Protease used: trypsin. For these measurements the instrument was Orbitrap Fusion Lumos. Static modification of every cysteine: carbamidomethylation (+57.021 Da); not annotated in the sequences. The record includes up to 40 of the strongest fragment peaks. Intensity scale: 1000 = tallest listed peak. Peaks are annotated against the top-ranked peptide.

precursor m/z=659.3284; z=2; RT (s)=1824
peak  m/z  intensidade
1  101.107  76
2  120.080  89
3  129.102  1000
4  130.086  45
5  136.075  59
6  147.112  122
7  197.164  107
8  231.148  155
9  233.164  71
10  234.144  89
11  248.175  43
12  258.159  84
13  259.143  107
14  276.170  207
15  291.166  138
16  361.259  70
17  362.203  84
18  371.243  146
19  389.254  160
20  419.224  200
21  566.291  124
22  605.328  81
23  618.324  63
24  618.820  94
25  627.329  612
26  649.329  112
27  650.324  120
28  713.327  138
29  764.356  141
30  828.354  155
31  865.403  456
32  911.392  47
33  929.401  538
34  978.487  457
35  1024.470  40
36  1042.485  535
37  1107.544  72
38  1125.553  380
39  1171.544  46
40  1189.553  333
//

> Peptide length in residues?
12 residues.

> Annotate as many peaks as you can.
y1 (147.112); y2 (234.144); y3 (291.166); y4 (362.203); y5 (419.224); y6 (566.291); y7 (713.327); y8 (828.354); y9 (929.401); y10 (1042.485); y11 (1189.553); b2 (276.170); b3 (389.254); b5 (605.328); b11 (1171.544); y1-H2O (129.102); y1-NH3 (130.086); y7-CH4SO (649.329); y8-CH4SO (764.356); y9-CH4SO (865.403); y9-H2O (911.392); y10-CH4SO (978.487); y10-H2O (1024.470); y11-CH4SO (1125.553); b2-H2O (258.159); b2-NH3 (259.143); b3-H2O (371.243); b11-CH4SO (1107.544); a1 (101.107); a2 (248.175); a3 (361.259); precursor-CH4SO²⁺ (627.329); precursor-H2O²⁺ (650.324); immonium F (120.080)

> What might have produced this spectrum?
KFITDM(ox)FGAGSK
ID confidence: 99%

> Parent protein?
SusC/RagA family protein (CTM58_09530, A0A2M8TWG0), residues 274 to 285 (shared; other genes: 13).